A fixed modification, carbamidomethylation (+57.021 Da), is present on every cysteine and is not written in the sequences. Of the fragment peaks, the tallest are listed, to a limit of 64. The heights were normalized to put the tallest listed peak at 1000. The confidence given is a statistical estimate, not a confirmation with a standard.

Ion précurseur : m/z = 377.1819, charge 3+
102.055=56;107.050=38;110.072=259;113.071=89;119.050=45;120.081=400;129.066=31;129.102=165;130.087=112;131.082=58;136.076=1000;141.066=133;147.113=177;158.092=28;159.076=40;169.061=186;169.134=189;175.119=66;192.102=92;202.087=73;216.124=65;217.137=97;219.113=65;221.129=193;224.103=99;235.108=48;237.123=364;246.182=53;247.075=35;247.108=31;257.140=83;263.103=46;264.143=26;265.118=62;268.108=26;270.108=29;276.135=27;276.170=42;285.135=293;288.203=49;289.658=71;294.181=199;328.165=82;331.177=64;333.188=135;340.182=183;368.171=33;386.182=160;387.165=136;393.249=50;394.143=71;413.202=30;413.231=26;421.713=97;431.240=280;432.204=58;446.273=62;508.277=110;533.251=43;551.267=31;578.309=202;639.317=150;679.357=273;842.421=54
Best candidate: EGTYTFHFK - secure
Modified residues: none; Monoisotopic mass: 1128.5240 Da; Matched intensity: 68%; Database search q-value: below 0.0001; From protein: DNA-directed RNA polymerase subunit beta'' (rpoC2, P56764); Location: 427-435
Marked peaks: y1 +K at 147.11; y2 +F at 294.18; y3 +H at 431.24; y3^2 at 216.12; y4 +F at 578.31; y4^2 at 289.66; y5 +T at 679.36; y5^2 at 340.18; y6 +Y at 842.42; y6^2 at 421.71; y1-18 at 129.10; y1-17 at 130.09; y2-18 at 276.17; y3-18 at 413.23; y5-18^2 at 331.18; y6-17^2 at 413.20; b2-18 at 169.06; b3-18 at 270.11; a1 at 102.06; a2 at 159.08; internal TY-28 at 237.12; internal TY-18 at 247.11; internal FH-28 at 257.14; internal TY at 265.12; internal FH at 285.14; internal TFH-18 at 368.17; internal TFH at 386.18; internal FHF at 432.20; internal TFHF at 533.25; immonium H at 110.07; immonium F at 120.08; immonium Y at 136.08

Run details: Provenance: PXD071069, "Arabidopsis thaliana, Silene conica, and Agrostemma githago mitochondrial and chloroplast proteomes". Experimental condition: organism: Arabidopsis thaliana; strain: Col-0; material: purified chloroplasts from rosette leaves; time: about 9 weeks after sowing; medium: potting mix, short day (10 h light); extract: PreOmics iST lysis, S-trap tryptic digest. Proteins were subjected to digestion with trypsin. Spectra were recorded on Q Exactive HF using HCD fragmentation.